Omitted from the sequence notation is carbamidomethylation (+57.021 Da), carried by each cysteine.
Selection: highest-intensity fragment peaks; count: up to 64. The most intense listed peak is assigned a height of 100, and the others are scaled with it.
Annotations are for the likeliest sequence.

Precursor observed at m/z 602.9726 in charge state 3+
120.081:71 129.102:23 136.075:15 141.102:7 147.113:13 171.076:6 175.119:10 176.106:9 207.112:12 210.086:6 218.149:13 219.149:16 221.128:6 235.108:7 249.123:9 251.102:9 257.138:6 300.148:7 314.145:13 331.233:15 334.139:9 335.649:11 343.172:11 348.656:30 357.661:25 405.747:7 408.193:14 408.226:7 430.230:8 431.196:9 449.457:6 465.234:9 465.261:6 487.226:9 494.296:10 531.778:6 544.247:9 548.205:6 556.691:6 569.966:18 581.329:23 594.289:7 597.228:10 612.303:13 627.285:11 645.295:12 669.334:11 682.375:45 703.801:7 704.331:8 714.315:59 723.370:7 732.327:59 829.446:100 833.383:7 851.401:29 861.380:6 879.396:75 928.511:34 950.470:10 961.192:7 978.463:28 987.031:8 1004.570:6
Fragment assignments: 147.113 y1 +K, 218.149 y2 +A, 331.233 y3 +L, 494.296 y4 +Y, 581.329 y5 +S, 682.375 y6 +T, 829.446 y7 +F, 928.511 y8 +V, 343.172 b3 +RAD, 487.226 b5 +GS, 544.247 b6 +G, 645.295 b7 +T, 732.327 b8 +S, 879.396 b9 +F, 978.463 b10 +V, 129.102 y1-H2O, 627.285 b7-H2O, 314.145 b7-H2O^2, 714.315 b8-H2O, 357.661 b8-H2O^2, 861.380 b9-H2O, 431.196 b9-H2O^2, 704.331 a8, 851.401 a9, 950.470 a10, 207.112 int(SF-CO), 221.128 int(FT-CO), 235.108 int(SF), 249.123 int(FT), 251.102 int(SY), 465.234 int(TSYL), 120.081 F immonium, 136.075 Y immonium
Peptide call: RADGSGTSFVFTSYLAK [secure, 99%]
PTMs: none
Calculated monoisotopic mass: 1805.8948 Da
Precursor mass error: +0.6 ppm
Share of listed intensity explained: 73%
Protein: Phosphate-binding protein PstS (pstS, P0AG82)
Residues: 160-176
Taxon: Escherichia coli
Precursor neutral mass: 1805.896 Da
Order taken from the database: R1-D3, G4-S5

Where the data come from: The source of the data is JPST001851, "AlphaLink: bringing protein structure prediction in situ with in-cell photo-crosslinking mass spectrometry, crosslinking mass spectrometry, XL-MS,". Sampled organism(s): Escherichia coli. Recorded for this sample: run type: fraction series; strain: K12; material: cells; treatment: photo-leucine labelling and in-cell UV crosslinking; dose: 0.75 mM photo-leucine; time: 22 h growth; medium: M9 minimal medium with 0.2% glucose; extract: membrane fraction, crosslinked peptides enriched by SCX and SEC; fraction: SCX20_SEC10. The peptides come from proteins digested with trypsin. Instrument for these spectra: Orbitrap Fusion Lumos.